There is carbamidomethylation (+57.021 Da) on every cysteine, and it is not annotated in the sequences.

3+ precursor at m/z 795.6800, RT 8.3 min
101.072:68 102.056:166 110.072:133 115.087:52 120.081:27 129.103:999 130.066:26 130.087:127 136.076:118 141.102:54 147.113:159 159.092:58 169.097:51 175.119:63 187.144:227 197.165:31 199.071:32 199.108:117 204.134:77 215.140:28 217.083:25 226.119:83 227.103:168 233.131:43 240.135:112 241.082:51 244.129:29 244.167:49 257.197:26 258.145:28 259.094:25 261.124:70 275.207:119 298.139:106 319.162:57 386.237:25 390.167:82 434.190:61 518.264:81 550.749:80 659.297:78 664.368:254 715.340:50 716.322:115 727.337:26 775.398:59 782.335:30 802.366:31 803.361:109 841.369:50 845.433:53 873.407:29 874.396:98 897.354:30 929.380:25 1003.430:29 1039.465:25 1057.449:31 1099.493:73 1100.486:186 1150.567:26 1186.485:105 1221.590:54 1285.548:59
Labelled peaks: imm(Q) 101.072 | imm(E) 102.056 | y1-H2O 129.103 | y1-NH3 130.087 | y1 147.113 | y2 204.134 | b6-NH3 2+ 298.139 | y3 319.162 | y4 434.190 | y11 2+ 550.749 | y6 659.297 | y7 716.322 | y8 803.361 | b8 841.369 | y9 874.396 | y10 1003.430 | b10 1057.449 | y11 1100.486 | b11 1186.485 | b12 1285.548
What it could be:
- KPAEEGNDSEEVPEASGPQN(+0.98)DGK: very likely
Mods: deamidation on N20 | Formula: C96H149N27O44 | Precursor mass error: -2.9 ppm | Matched intensity: 50% | Backbone bonds with an ion: 13 of 22 | Protein: Protein SSX2 (SSX2, Q16385)

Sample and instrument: This one is from Homo sapiens. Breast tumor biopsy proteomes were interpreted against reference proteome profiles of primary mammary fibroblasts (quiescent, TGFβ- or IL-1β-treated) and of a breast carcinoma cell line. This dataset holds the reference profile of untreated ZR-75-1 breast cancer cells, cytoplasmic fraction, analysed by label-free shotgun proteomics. Sample details: strain: ZR-75-1; material: cultured breast cancer cells; health: breast carcinoma cell line; method: label-free LC-MS/MS, Q Exactive. Proteolysis: trypsin. The fragments were produced by HCD.